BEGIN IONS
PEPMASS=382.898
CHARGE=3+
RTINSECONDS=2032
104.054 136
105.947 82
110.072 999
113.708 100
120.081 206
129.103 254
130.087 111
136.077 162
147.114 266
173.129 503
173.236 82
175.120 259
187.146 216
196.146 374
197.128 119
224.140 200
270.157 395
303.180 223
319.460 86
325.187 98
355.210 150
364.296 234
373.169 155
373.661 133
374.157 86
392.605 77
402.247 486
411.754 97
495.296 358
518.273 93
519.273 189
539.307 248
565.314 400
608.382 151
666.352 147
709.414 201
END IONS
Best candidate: QLT(-h2o)LGLHVQR
Probability: 85%
Formula: C51H87N17O13; Monoisotopic mass: 1145.6669 Da; Intensity explained: 49%; Bonds covered: 7 of 9; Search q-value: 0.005; Protein's organism: Saccharomyces cerevisiae; Order not fixed by the main ion series: Q1-T3
Identified fragments:
* 110.072 = immonium H
* 402.247 = y3
* 270.157 = y4++
* 495.296 = b5
* 175.120 = y1
* 539.307 = y4
* 303.180 = y2
* 709.414 = y6
* 224.140 = b2-H2O
* 608.382 = b6
* 355.210 = y6++
* 197.128 = int(LT(-h2o))
* 325.187 = b3
* 411.754 = y7++

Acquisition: Source species: Saccharomyces cerevisiae. Experimental condition: material: mitochondria; genotype: wild type; method: Orbitrap Exploris 480, DDA positive mode. The proteins had been digested by trypsin. Fragmentation technique: HCD.